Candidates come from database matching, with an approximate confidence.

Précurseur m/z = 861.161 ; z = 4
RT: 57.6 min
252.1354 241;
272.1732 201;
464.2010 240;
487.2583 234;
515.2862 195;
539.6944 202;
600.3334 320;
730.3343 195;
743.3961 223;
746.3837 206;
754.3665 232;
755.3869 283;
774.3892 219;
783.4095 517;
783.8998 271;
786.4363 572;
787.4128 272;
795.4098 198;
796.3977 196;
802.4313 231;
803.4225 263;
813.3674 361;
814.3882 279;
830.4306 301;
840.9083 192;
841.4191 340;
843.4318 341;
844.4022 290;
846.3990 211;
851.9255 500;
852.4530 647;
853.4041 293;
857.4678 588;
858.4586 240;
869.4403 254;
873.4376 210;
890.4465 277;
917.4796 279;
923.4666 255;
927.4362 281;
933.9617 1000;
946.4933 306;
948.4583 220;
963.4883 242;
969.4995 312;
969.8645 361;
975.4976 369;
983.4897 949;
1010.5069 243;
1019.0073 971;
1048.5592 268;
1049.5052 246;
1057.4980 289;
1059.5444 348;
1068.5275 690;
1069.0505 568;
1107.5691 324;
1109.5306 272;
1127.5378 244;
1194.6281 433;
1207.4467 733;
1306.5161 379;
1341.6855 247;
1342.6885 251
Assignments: y2 +PR at 272.1732, y4 +NT at 487.2583, y6 +WI at 786.4363, y7 +A at 857.4678, y10 +SHL at 1194.6281, y11 +F at 1341.6855, y13^2+ +SH at 783.4095, y14^2+ +D at 840.9083, y15^2+ +V at 890.4465, y16^2+ +S at 933.9617, y17^2+ +V at 983.4897, y18^2+ +A at 1019.0073, y25^3+ at 948.4583, b7 at 813.3674, b8^2+ +N at 464.2010, b9^2+ +C(triox) at 539.6944, b10 +E at 1207.4467, b11 +V at 1306.5161, b28^3+ at 1057.4980, y13-H2O^2+ at 774.3892, y18-NH3^2+ at 1010.5069, y19-H2O^2+ at 1059.5444, y11 isotope at 1342.6885
Ranked matches:
#1 ANEFHDVNC(triox)EVVAVSVDSHFSHLAWINTPR: highly likely
Modifications: trioxidation on C9
Chemical formula: C150H221N43O49S
Theoretical neutral mass: 3440.5844 Da
Cleavages seen: 18 of 29
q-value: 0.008
Protein: Thioredoxin-dependent peroxide reductase, mitochondrial (PRDX3, P30048)
Residues: 119-148
Species: Homo sapiens
Precursor neutral mass: 3440.615 Da
Order not fixed by the main ion series: A1-H5, D6-V7, S18-H19, S21-L23, W25-I26, N27-T28, P29-R30

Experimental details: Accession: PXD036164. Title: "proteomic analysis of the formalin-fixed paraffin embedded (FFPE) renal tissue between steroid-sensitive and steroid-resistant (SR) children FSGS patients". The sample was prepared from Homo sapiens. Experimental condition: material: kidney biopsy, formalin-fixed paraffin-embedded; clinical group: focal segmental glomerulosclerosis (children). The protease used was trypsin. Peptides were fragmented with HCD and the spectra were recorded on Q Exactive HF.